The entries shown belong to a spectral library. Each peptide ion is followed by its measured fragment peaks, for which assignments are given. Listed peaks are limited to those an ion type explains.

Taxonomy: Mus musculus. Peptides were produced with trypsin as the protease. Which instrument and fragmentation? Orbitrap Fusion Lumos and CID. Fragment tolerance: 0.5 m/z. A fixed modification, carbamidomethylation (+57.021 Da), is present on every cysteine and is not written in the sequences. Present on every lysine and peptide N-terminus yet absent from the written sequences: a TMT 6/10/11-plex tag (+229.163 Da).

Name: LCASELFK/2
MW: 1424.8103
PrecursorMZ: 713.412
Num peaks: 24
315.1 19 a1
343.1 29 b1
376.2 40 y1
475.2 9 a2
503.2 36 b2
523.3 40 y2
524.2 7 y2 13C
546.3 15 a3
574.2 28 b3
636.2 61 y3
637.4 5 y3 13C
661.3 20 b4
704.5 53 prec-H2O^2+
765.4 25 y4
772.2 6 b5-H2O
790.4 60 b5
852.4 56 y5
853.5 7 y5 13C
875.3 5 a6
903.3 48 b6
923.3 35 y6
924.3 7 y6 13C
1066.4 6 y7-NH3
1083.4 100 y7
Estimated probability: 0.99

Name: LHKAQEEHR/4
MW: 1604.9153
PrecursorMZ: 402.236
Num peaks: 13
285.7 16 y4^2+
315.3 7 a1
346.3 72 b5^3+
349.7 15 y5^2+
385.3 12 y6^2+
419.4 39 b3^2+
455.0 30 b4^2+
519.0 100 b5^2+
570.2 47 y4
571.3 11 y4 13C
574.6 27 b6-H2O^2+
583.5 11 b6^2+
698.3 5 y5
Estimated probability: 0.99